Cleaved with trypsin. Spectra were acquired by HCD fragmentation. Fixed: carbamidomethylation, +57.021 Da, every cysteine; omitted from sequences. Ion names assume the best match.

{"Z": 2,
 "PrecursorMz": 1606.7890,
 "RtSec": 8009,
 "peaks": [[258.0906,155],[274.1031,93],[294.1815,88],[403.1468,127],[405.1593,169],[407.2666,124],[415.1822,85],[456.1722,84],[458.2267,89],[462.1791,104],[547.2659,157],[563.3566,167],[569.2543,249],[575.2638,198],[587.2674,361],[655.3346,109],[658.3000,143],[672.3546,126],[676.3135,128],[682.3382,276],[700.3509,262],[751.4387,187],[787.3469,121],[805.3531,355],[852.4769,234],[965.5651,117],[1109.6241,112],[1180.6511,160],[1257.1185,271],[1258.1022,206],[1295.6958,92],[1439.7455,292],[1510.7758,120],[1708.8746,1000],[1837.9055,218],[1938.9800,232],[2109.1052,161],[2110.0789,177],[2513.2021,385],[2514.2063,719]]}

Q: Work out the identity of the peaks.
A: 294.18 is y2 +FK; 407.27 is y3 +L; 563.36 is y5 +GV; 751.44 is y7 +ST; 852.48 is y8 +T; 965.57 is y9 +I; 1109.62 is y11 +GS; 1180.65 is y12 +A; 1295.70 is y13 +D; 1439.75 is y15 +GS; 1510.78 is y16 +A; 1708.87 is y18 +PT; 1837.91 is y19 +E; 1938.98 is y20 +T; 2109.11 is y22 +GL; 2513.20 is y25 +PCF; 1257.12 is y25(2+); 458.23 is b5; 587.27 is b6 +E; 700.35 is b7 +I; 569.25 is b6-H2O; 682.34 is b7-H2O; 672.35 is a7; 258.09 is internal PC; 274.10 is internal TGD; 403.15 is internal TGDE; 405.16 is internal PCF; 415.18 is internal GDEI; 462.18 is internal PCFG; 575.26 is internal PCFGL; 676.31 is internal PCFGLT; 2514.21 is y25+i

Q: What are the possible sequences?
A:
1. LATGDEIPCFGLTEPTAGSDAGSITSTGVLFK, high, 99%

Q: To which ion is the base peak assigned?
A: The ion observed at m/z 1708.8746 is y18. It represents the last 18 residues (PTAGSDAGSITSTGVLFK), charge 1+.

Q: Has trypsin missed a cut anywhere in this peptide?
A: Missed cleavages: none.

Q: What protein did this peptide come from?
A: Acyl-coenzyme A dehydrogenase (Bd2174, Q6ML47, Bdellovibrio bacteriovorus), residues 240 to 271.

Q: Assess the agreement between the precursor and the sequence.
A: Since the calculated m/z is 1606.7870, the error works out to +1.2 ppm.